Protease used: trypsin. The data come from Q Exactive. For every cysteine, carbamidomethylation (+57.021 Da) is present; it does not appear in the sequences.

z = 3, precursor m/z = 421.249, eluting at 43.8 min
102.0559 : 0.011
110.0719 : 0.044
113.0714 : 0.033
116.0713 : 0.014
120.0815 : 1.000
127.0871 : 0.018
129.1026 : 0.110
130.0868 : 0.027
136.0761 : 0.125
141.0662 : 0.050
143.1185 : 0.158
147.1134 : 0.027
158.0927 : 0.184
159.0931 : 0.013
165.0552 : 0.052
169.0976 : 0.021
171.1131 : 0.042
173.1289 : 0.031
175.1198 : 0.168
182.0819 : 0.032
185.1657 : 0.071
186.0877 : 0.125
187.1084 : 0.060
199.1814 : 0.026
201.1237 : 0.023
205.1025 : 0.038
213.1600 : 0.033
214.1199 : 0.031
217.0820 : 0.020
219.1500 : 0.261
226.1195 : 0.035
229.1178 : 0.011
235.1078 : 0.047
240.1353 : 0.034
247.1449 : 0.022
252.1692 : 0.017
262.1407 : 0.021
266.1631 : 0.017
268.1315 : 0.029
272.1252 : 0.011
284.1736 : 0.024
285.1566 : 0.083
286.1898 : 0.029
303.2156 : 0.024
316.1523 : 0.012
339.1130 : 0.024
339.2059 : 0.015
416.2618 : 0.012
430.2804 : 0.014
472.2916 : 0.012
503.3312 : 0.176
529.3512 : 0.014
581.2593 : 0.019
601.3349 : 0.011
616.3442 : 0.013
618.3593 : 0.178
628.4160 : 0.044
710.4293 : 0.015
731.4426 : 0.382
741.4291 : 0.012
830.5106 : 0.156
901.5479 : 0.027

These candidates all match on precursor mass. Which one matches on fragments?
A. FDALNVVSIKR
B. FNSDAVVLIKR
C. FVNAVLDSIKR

C fits best. In terms of matched b and y ions, the counts are 4 for A, 2 for B and 9 for C.

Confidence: 99%
Interpreted peaks: {"y1": 175.1198, "y2": 303.2156, "y4": 503.3312, "y4 2+": 252.1692, "y5": 618.3593, "y6": 731.4426, "y7": 830.5106, "y8": 901.5479, "b2": 247.1449, "y1-NH3": 158.0927, "y2-NH3": 286.1898, "y5-NH3": 601.3349, "a2": 219.1500, "int AV-CO": 143.1185, "int AV": 171.1131, "int SI-CO": 173.1289, "int VL-CO": 185.1657, "int NA": 186.0877, "int SI": 201.1237, "int VL": 213.1600, "int VN": 214.1199, "int LD": 229.1178, "int VNA": 285.1566, "int LDS": 316.1523, "imm(F)": 120.0815}